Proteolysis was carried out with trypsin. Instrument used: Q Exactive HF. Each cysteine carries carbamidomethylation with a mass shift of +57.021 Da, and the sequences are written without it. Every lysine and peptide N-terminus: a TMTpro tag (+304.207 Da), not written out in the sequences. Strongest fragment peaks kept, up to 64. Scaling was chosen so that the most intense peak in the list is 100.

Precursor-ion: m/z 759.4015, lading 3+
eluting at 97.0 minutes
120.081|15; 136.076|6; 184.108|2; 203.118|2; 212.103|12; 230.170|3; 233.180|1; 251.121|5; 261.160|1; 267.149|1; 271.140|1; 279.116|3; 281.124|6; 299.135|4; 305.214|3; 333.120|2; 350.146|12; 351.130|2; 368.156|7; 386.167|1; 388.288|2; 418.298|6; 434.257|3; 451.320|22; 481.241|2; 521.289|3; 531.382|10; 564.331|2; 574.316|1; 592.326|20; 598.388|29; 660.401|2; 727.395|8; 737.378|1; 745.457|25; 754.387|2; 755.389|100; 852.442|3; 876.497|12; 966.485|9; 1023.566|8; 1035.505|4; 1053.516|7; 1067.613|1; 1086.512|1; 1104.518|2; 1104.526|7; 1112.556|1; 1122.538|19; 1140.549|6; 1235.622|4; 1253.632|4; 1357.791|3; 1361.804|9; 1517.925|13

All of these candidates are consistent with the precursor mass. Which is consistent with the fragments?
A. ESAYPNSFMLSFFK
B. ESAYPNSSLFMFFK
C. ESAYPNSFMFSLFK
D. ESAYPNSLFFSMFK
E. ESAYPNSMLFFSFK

Candidate B. Totals of matched b and y ions: 10 for A, 14 for B, 9 for C, 9 for D and 9 for E.

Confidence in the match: 99%
Fragment assignments:
| m/z | ion |
|---|---|
| 755.39 | b4 |
| 598.39 | y2 |
| 745.46 | y3 |
| 451.32 | y1 |
| 592.33 | b3 |
| 1122.54 | b8-H2O |
| 120.08 | imm(F) |
| 876.50 | y4 |
| 212.10 | PN internal |
| 966.49 | b6 |
| 727.40 | a4 |
| 1023.57 | y5 |
| 1053.52 | b7 |
| 136.08 | imm(Y) |
| 1140.55 | b8 |
| 281.12 | PNS-H2O internal |
| 251.12 | FM-CO internal |
| 299.14 | PNS internal |
| 1253.63 | b9 |
| 1235.62 | b9-H2O |
| 1035.51 | b7-H2O |
| 305.21 | cleaved tag |
| 434.26 | b1 |
| 852.44 | b5 |
| 521.29 | b2 |
| 279.12 | FM internal |
| 564.33 | a3 |
| 184.11 | PN-CO internal |
| 574.32 | b3-H2O |
| 386.17 | PNSS internal |
| 737.38 | b4-H2O |
| 261.16 | LF internal |
| 1112.56 | a8 |